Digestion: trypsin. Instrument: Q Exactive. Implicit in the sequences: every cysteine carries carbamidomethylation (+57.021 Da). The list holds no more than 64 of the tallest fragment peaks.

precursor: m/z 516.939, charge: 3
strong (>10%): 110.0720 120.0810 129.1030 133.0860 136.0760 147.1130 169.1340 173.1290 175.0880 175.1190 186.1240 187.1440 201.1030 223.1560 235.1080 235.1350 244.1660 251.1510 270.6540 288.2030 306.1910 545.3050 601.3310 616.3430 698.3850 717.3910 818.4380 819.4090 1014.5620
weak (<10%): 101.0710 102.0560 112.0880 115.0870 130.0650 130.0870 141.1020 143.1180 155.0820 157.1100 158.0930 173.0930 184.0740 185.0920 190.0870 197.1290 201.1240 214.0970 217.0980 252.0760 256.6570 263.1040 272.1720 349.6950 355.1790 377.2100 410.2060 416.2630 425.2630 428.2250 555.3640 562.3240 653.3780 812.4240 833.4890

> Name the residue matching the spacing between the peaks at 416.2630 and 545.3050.
The gap amounts to 129.0420; the matching residue is glutamate (E) at residue mass 129.0426.

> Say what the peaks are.
mz,ion
175.1190,y1 +R
288.2030,y2 +L
416.2630,y3 +Q
545.3050,y4 +E
616.3430,y5 +A
717.3910,y6 +T
818.4380,y7 +T
1014.5620,y9 +PV
263.1040,b2 +DF
157.1100,y1-H2O
158.0930,y1-NH3
235.1080,a2
101.0710,imm(Q)
102.0560,imm(E)
112.0880,imm(R-NH3)
120.0810,imm(F)

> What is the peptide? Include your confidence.
DFSGKPVTTAEQLR - 99%

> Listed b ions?
b2.

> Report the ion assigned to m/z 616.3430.
The peak at m/z 616.3430 comes from y5, that is, the last 5 residues (AEQLR), charge 1+.

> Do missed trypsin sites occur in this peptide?
The peptide contains none.